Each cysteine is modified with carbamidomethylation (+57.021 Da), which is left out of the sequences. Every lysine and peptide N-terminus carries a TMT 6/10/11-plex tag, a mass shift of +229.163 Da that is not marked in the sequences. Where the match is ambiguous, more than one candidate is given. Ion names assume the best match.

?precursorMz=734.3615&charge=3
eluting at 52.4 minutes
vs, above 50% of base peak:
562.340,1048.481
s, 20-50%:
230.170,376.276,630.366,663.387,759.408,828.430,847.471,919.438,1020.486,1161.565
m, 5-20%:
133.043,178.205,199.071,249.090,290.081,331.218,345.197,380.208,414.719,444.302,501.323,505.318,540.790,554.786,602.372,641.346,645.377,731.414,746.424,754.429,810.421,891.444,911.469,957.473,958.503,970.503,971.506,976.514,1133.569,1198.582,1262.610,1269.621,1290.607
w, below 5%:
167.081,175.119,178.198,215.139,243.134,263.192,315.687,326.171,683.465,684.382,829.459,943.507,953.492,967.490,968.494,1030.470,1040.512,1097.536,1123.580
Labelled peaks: 376.28 = y1 | 505.32 = y2 | 562.34 = y3 | 663.39 = y4 | 810.42 = y5 | 911.47 = y6 | 1040.51 = y7 | 331.22 = b1 | 444.30 = b2 | 501.32 = b3 | 630.37 = b4 | 759.41 = b5 | 919.44 = b6 | 1048.48 = b7 | 1161.57 = b8 | 1290.61 = b9 | 645.38 = y4-H2O | 746.42 = y5-CH4SO | 847.47 = y6-CH4SO | 976.51 = y7-CH4SO | 1030.47 = b7-H2O | 602.37 = a4 | 731.41 = a5 | 891.44 = a6 | 1020.49 = a7 | 1133.57 = a8 | 1262.61 = a9 | 215.14 = EL-CO internal | 243.13 = EL internal | 249.09 = TM(+15.99) internal | 290.08 = EC internal | 133.04 = immonium C(cam) | 230.17 = cleaved tag
Top candidate: TLGEECELETM(+15.99)TGEK
Confidence in the match: secure, 99%
PTMs: oxidation on M11 | Molecular formula: C85[13C]8H155N19[15N]2O35S2 | Mass error: -0.8 ppm | Explained intensity: 78% | Backbone bonds with an ion: 14 of 14 | Organism: Mus musculus | Precursor neutral mass: 2200.063 Da | Order not fixed by the main ion series: none

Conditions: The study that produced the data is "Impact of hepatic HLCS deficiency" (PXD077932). This sample is of Mus musculus origin. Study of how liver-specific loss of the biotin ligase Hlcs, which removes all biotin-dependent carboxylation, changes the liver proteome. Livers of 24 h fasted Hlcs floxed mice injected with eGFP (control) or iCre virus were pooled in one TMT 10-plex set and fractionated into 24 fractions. Experimental condition: run type: fraction series; material: liver; genotype: Hlcs floxed; time: 24 h fasted; tmt mix: eGFP-injected control and iCre-injected Hlcs liver knockout; fraction: 24. Digestion of the proteins employed trypsin. Acquisition: HCD on Orbitrap Fusion Lumos.